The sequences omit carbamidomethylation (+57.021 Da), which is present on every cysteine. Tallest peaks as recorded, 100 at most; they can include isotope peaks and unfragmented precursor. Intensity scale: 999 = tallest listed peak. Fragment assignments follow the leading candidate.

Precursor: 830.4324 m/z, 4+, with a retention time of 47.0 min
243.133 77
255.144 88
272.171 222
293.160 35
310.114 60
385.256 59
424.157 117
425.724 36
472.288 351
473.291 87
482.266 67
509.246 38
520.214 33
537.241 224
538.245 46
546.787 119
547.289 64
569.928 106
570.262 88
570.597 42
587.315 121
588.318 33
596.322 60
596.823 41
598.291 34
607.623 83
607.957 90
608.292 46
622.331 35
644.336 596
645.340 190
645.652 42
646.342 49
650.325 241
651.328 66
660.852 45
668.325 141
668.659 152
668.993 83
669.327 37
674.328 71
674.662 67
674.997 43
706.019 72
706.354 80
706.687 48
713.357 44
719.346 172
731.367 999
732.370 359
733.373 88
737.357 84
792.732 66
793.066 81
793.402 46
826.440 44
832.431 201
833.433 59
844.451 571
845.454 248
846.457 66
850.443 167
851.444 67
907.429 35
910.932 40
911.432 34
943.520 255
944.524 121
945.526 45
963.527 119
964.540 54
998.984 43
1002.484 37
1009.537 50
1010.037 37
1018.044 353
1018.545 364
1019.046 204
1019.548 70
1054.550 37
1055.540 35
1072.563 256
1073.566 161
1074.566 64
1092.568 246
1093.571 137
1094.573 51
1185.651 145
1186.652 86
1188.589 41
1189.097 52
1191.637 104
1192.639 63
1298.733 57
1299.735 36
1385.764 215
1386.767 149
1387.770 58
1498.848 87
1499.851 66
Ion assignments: y2 at 272.171, y3 at 385.256, y4 at 472.288, y5 at 587.315, y6 at 644.336, y7 at 731.367, y8 at 844.451, y9 at 943.520, y10 at 1072.563, y11 at 1185.651, y12 at 1298.733, y13 at 1385.764, y14 at 1498.848, y19^2 at 1018.044, b2 at 293.160, b14^3 at 569.928, b15^2 at 910.932, b15^3 at 607.623, b17^3 at 674.328, b20^2 at 1188.589, b20^3 at 792.732, y2-NH3 at 255.144, y7-H2O at 713.357, y8-H2O at 826.440, y10-H2O at 1054.550, y10-NH3 at 1055.540, int LE at 243.133, int DGH at 310.114, int DGHN at 424.157, y4 iso1 at 473.291, b14^3 iso1 at 570.262, b14^3 iso2 at 570.597, y5 iso1 at 588.318, b15^3 iso1 at 607.957, b15^3 iso2 at 608.292, y6 iso1 at 645.340, y6 iso2 at 646.342, b17^3 iso1 at 674.662, b17^3 iso2 at 674.997, y7 iso1 at 732.370, y7 iso2 at 733.373, b20^3 iso1 at 793.066, b20^3 iso2 at 793.402, y8 iso1 at 845.454, y8 iso2 at 846.457, b15^2 iso1 at 911.432, y9 iso1 at 944.524, y9 iso2 at 945.526, y19^2 iso1 at 1018.545, y19^2 iso2 at 1019.046, y19^2 iso3 at 1019.548, y10 iso1 at 1073.566, y10 iso2 at 1074.566, y11 iso1 at 1186.652, b20^2 iso1 at 1189.097, y12 iso1 at 1299.735, y13 iso1 at 1386.767, y13 iso2 at 1387.770, y14 iso1 at 1499.851
Best match: [Acetyl]-HISDLYEDLRDGHNLISLLEVLSGDSLPR
Posterior probability: 98%
Not ruled out: none in contention
Modified residues: acetylation on the N-terminus | Chemical formula: C145H232N40O49 | Precursor error: +3.4 ppm | Backbone bonds with an ion: 16 of 28 | From protein: Plectin (PLEC, Q15149) | Location: 199-227 | Organism: Homo sapiens | Order taken from the database: H1-I2, S3-R10, D11-N14, P28-R29

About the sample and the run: Organism of origin: Homo sapiens. Recorded for this sample: material: protein complex of calmodulin and plectin actin-binding domain; treatment: cross-linking with DSS (disuccinimidyl suberate); method: LC-MS/MS, Q Exactive. Digestion was done with trypsin. The data were collected using HCD fragmentation.